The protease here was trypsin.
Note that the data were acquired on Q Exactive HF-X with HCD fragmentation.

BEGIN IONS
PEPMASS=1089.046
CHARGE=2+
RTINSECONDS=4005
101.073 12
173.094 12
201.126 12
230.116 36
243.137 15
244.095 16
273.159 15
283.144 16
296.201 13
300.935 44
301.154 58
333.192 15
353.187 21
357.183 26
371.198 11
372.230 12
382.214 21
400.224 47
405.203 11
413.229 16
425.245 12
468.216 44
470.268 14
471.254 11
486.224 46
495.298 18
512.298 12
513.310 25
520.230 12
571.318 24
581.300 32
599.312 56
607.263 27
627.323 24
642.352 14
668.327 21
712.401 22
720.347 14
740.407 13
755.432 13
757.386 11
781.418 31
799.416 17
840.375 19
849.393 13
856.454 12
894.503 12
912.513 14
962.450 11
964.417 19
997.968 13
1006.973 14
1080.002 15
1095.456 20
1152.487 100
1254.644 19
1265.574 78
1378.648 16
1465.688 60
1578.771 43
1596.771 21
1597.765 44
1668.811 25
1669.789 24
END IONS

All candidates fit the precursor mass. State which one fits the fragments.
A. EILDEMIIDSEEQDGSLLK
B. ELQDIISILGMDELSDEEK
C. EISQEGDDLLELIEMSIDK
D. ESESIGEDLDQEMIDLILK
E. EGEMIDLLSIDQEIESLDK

Choice B (ELQDIISILGMDELSDEEK). Matches (b and y ions) = 1 for A, 19 for B, 1 for C, 0 for D and 0 for E.

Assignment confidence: 99%
Identified fragments: 101.073 -> imm Q, 201.126 -> internal IS, 243.137 -> b2, 244.095 -> internal QD, 353.187 -> b3-H2O, 357.183 -> internal LQD, 371.198 -> b3, 405.203 -> y3, 468.216 -> b4-H2O, 470.268 -> internal LQDI, 486.224 -> b4, 520.230 -> y4, 571.318 -> a5, 581.300 -> b5-H2O, 599.312 -> b5, 607.263 -> y5, 712.401 -> b6, 720.347 -> y6, 781.418 -> b7-H2O, 799.416 -> b7, 849.393 -> y7, 894.503 -> b8-H2O, 912.513 -> b8, 964.417 -> y8, 1095.456 -> y9, 1152.487 -> y10, 1265.574 -> y11, 1378.648 -> y12, 1465.688 -> y13, 1578.771 -> y14
Likely co-fragmented peptide: TAGAVILEPIMAVDIVAPEDNLGDVMGHVSAR (3+), giving 173.094 -> b2, 230.116 -> b3, 301.154 -> b4, 333.192 -> y3, 400.224 -> b5, 513.310 -> b6, 757.386 -> y7, 856.454 -> y8